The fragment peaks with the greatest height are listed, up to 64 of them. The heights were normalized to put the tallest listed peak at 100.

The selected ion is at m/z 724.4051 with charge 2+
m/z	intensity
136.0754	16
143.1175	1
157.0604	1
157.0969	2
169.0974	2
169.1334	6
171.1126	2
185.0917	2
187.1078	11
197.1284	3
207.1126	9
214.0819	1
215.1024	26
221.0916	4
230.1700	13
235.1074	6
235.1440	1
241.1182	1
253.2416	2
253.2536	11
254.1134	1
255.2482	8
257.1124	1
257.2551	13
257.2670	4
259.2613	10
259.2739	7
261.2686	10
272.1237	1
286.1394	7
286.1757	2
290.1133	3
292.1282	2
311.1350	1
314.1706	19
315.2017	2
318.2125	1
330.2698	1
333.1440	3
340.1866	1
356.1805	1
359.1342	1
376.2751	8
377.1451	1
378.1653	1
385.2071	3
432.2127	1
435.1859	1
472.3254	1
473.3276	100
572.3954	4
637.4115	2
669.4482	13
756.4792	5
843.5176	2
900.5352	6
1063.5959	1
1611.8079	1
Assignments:
y1 +K[TMT6plex] 376.2751
y2 +P 473.3276
y3 +V 572.3954
y4 +P 669.4482
y5 +S 756.4792
y6 +S 843.5176
y7 +G 900.5352
y8 +Y 1063.5959
b2 +VD 215.1024
b3 +V 314.1706
b4 +A 385.2071
a2 187.1078
a3 286.1757
int. VA-CO 143.1175
int. SP-CO 157.0969
int. PV-CO 169.1334
int. VA 171.1126
int. SP 185.0917
int. PV 197.1284
int. AY-CO 207.1126
int. YG 221.0916
int. AY 235.1074
int. SSP-H2O 254.1134
int. SSP 272.1237
int. DVA 286.1394
int. AYG 292.1282
Y immonium 136.0754
whole tag 230.1700
Match: VDVAYGSSPVPK[TMT6plex] - 99%
Modified residues: a TMT 6/10/11-plex tag on K12 | Monoisotopic mass: 1446.7921 Da | Precursor error: +2.4 ppm | Share of listed intensity explained: 74% | Cleavages seen: 10 of 11 | From protein: Calponin-homology (CH) domain-containing protein (MGAL_10B092334B, A0A8B6CEG0) | Organism: Mytilus galloprovincialis | Residues whose order the peaks leave open: V1-D2

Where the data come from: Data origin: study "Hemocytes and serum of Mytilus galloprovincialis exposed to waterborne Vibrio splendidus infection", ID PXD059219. Taxon: Mytilus galloprovincialis. The sample: run type: fraction series; material: hemocytes; tmt mix: 5 control and 5 Vibrio splendidus infected pools; fraction: high pH fraction 3. Digestion was done with trypsin. The measurements were made on LTQ Orbitrap Elite.